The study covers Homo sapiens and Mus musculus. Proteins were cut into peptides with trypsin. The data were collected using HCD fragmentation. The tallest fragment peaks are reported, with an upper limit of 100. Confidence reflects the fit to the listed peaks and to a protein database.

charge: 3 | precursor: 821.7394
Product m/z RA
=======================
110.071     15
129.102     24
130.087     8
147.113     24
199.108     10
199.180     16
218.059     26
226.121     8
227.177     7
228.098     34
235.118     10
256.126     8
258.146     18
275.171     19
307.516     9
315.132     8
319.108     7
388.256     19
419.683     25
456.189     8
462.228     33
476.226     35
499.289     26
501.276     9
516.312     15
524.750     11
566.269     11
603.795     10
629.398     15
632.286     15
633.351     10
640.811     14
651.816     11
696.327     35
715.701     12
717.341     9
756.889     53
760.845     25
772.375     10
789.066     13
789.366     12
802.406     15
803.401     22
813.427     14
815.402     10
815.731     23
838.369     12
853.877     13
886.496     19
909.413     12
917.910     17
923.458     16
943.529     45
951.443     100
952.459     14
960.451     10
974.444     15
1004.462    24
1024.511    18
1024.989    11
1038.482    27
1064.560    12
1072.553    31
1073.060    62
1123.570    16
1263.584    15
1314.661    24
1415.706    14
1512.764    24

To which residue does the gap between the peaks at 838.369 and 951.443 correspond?
Gap 113.074: leucine or isoleucine (L/I), residue mass 113.084.

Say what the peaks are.
ion	m/z
y1 +K	147.113
y2 +Q	275.171
y3 +L	388.256
y4 +Q	516.312
y5 +L	629.398
y7 +EQ	886.496
y8 +G	943.529
y9 +E	1072.553
y12 +GGQ	1314.661
y13 +T	1415.706
y14 +P	1512.764
y14²⁺	756.889
y15²⁺ +L	813.427
y18²⁺ +HRE	1024.511
y19²⁺ +P	1073.060
y19³⁺	715.701
y20²⁺ +T	1123.570
b2 +GC(cam)	218.059
b3 +T	319.108
b7	838.369
b7²⁺	419.683
b8 +L	951.443
b8²⁺	476.226
b9²⁺ +P	524.750
b11²⁺ +TG	603.795
b12 +G	1263.584
b13²⁺ +Q	696.327
b14²⁺ +E	760.845
b15²⁺ +G	789.366
b16²⁺ +E	853.877
b17²⁺ +Q	917.910
b18²⁺ +L	974.444
b19²⁺ +Q	1038.482
y1-H2O	129.102
y1-NH3	130.087
y2-NH3	258.146
y4-NH3	499.289
y19-NH3²⁺	1064.560
b10-H2O²⁺	566.269
b17-NH3²⁺	909.413
precursor-H2O³⁺	815.731
TP internal	199.108
PH internal	235.118
PTG internal	256.126
GQE internal	315.132
immonium H	110.071

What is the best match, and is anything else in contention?
- GC(cam)TPHRELPTGGQEGEQLQLQK, very strong, 99%